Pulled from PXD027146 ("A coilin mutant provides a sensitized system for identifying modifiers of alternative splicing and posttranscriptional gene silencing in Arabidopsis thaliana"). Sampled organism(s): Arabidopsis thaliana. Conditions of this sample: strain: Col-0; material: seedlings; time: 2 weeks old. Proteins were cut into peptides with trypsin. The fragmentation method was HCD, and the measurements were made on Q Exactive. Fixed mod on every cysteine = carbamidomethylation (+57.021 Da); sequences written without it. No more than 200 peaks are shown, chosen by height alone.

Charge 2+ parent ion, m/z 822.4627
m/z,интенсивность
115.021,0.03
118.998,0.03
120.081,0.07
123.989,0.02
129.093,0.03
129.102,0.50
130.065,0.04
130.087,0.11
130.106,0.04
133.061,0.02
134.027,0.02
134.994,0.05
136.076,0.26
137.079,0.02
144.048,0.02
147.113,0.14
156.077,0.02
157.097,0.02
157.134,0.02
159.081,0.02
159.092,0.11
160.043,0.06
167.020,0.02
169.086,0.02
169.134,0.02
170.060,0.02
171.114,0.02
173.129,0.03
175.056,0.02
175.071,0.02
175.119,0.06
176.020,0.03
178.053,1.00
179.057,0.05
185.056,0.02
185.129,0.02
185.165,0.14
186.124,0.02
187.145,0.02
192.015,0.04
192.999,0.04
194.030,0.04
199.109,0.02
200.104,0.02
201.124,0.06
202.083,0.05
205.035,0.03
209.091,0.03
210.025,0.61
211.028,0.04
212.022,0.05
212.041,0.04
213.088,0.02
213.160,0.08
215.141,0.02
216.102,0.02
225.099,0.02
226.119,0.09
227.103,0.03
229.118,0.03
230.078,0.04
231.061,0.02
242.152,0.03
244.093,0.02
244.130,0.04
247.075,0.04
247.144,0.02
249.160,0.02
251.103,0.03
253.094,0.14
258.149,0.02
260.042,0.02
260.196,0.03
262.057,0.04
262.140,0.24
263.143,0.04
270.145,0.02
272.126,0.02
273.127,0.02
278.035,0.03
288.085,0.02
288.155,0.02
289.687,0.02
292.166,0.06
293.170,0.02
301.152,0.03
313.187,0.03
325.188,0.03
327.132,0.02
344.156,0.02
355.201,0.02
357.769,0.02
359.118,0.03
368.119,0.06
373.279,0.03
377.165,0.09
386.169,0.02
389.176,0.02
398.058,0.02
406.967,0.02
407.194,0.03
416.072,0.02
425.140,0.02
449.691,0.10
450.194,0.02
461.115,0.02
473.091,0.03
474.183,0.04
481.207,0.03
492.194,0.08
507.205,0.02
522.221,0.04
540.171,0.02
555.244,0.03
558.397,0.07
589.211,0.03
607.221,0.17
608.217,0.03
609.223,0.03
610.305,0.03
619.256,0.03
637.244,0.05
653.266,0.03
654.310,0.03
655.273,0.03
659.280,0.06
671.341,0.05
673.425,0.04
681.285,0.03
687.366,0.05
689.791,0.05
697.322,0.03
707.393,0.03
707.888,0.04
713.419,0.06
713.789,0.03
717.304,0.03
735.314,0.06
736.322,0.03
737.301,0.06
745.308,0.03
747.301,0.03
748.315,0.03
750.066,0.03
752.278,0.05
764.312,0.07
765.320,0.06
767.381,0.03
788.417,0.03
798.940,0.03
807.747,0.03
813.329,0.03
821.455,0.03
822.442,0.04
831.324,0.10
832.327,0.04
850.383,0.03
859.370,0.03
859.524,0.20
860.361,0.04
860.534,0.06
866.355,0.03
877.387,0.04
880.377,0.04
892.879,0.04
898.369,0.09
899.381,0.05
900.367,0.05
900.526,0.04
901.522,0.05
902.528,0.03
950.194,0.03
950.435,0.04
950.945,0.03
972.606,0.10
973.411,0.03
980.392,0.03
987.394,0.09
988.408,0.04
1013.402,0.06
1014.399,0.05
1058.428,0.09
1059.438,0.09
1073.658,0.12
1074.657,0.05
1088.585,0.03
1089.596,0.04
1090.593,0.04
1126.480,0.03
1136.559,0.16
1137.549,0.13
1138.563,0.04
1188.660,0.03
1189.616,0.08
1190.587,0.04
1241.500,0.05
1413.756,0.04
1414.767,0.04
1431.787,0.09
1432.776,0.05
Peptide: IVDNETISVDGKLIK
Assignment confidence: 0.99
Not ruled out: none found
Modified residues: none | Chemical formula: C72H126N18O25 | Calculated monoisotopic mass: 1642.9142 Da | Precursor error: -2.0 ppm | Cleavages seen: 9 of 14 | Precursor neutral mass: 1642.911 Da | Residues whose order the peaks leave open: I1-V2, D3-E5, S8-V9, G11-K12
Fragment ions: y1-H2O 129.10, y1-NH3 130.09, y1-H2O 13C 130.11, y1 147.11, a2 185.17, b2 213.16, y2 260.20, y3 373.28, y5 558.40, b6-H2O 654.31, y6 673.43, y8 859.52, y8 13C 860.53, y9 972.61, y10 1073.66, y10 13C 1074.66, y13-H2O 1413.76, y13-H2O 13C 1414.77